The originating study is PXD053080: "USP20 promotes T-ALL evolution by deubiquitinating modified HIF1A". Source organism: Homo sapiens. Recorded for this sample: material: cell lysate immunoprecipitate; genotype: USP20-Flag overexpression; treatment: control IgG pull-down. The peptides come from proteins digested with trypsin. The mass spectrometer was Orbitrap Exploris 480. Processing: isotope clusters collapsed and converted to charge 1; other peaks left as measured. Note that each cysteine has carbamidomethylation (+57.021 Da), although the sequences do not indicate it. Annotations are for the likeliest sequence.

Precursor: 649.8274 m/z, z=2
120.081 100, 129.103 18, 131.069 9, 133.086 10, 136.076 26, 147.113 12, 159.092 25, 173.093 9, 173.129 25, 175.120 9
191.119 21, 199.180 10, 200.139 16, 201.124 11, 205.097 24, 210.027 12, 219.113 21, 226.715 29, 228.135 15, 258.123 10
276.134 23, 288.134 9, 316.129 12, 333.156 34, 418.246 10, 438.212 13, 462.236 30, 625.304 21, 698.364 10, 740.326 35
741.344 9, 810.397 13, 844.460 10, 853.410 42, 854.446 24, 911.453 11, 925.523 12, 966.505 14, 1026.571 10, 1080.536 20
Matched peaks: 147.113 is y1, 462.236 is y4, 625.304 is y5, 740.326 is y6, 853.410 is y7, 966.505 is y8, 1080.536 is y9, 219.113 is b2, 333.156 is b3, 129.103 is y1-H2O, 316.129 is b3-NH3, 191.119 is a2, 200.139 is int NL-CO, 228.135 is int NL, 120.081 is F immonium, 136.076 is Y immonium
Suggested sequence: FANLIDYPSMK - confident
Elemental formula: C60H91N13O17S; Calculated monoisotopic mass: 1297.6377 Da; Intensity explained: 56%; Bonds covered: 7 of 10; Protein's organism: Homo sapiens; Measured neutral mass: 1297.640 Da; Specificity: one end was not made by the enzyme; Residues the ladder does not order: F1-A2, P8-M10